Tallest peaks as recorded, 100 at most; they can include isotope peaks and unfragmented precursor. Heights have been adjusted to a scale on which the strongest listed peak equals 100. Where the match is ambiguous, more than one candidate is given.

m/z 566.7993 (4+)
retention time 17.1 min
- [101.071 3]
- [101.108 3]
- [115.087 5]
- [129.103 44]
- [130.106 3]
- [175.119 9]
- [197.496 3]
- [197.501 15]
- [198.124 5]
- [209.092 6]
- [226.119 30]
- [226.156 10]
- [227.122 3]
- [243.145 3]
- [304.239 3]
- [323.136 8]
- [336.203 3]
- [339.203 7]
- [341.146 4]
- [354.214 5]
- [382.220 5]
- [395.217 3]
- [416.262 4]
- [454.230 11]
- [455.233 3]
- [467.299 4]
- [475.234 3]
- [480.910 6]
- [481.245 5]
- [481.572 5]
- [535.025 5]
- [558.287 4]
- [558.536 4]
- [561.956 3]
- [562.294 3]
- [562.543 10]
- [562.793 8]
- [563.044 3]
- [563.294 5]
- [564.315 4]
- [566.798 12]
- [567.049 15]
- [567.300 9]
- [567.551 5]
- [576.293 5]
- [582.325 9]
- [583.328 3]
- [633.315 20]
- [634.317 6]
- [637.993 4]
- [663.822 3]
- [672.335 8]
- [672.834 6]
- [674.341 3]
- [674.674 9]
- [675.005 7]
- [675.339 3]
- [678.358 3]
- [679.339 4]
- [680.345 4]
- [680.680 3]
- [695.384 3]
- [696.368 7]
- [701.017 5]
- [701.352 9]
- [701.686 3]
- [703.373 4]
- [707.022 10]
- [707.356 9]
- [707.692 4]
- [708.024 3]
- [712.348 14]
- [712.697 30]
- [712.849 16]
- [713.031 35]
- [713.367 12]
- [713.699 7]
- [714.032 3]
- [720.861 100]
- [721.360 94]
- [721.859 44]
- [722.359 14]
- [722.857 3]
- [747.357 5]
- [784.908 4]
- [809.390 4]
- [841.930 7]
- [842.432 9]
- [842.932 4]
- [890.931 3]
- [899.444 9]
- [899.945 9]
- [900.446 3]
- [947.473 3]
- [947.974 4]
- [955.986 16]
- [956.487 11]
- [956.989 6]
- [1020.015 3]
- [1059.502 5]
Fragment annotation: immonium Q 101.071 | a1 101.108 | y1 175.119 | PQ-CO internal 198.124 | PQ internal 226.119 | b2 226.156 | PQ internal isotope 227.122 | NK internal 243.145 | b3-H2O 336.203 | PQL internal 339.203 | b3 354.214 | PQR internal 382.220 | y3 416.262 | PQLN(+0.98) internal 454.230 | PQLN(+0.98) internal isotope 455.233 | b4 467.299 | y12+++ 480.910 | y12+++ isotope 481.245 | y4-H2O 558.287 | precursor-NH3++++ 562.543 | precursor-NH3++++ isotope 562.793 | precursor-NH3++++ 2nd isotope 563.044 | precursor-NH3++++ 3rd isotope 563.294 | b5-H2O 564.315 | precursor++++ 566.798 | precursor++++ isotope 567.049 | precursor++++ 2nd isotope 567.300 | precursor++++ 3rd isotope 567.551 | y4 576.293 | b5 582.325 | b5 isotope 583.328 | y5 633.315 | y5 isotope 634.317 | y11-NH3++ 663.822 | y11++ 672.335 | y11++ isotope 672.834 | b6-H2O 678.358 | b6-NH3 679.339 | b12++ 695.384 | b6 696.368 | y12-NH3++ 712.348 | y18+++ 712.697 | y12-NH3++ isotope 712.849 | y18+++ isotope 713.031 | y18+++ 2nd isotope 713.367 | y18+++ 3rd isotope 713.699 | y12++ 720.861 | y12++ isotope 721.360 | y12++ 2nd isotope 721.859 | y12++ 3rd isotope 722.359 | y6 747.357 | y13++ 784.908 | y14++ 841.930 | y14++ isotope 842.432 | y14++ 2nd isotope 842.932 | y15-NH3++ 890.931 | y15++ 899.444 | y15++ isotope 899.945 | y15++ 2nd isotope 900.446 | y16-NH3++ 947.473 | y16-NH3++ isotope 947.974 | y16++ 955.986 | y16++ isotope 956.487 | y16++ 2nd isotope 956.989 | y17++ 1020.015 | y9 1059.502
Sequences that fit:
1. KPQLN(+0.98)NKPQRPSQNGC(+57.02)QIR: 75%
2. KPQLNN(+0.98)KPQRPSQNGC(+57.02)QIR: 25%
Same sequence; the site is what is uncertain.
Measured neutral mass: 2263.168 Da

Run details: Species sampled: Homo sapiens. Sample conditions: strain: HEK293; material: cells; fraction: 09. Protein digestion was performed with trypsin. Fragmentation | HCD.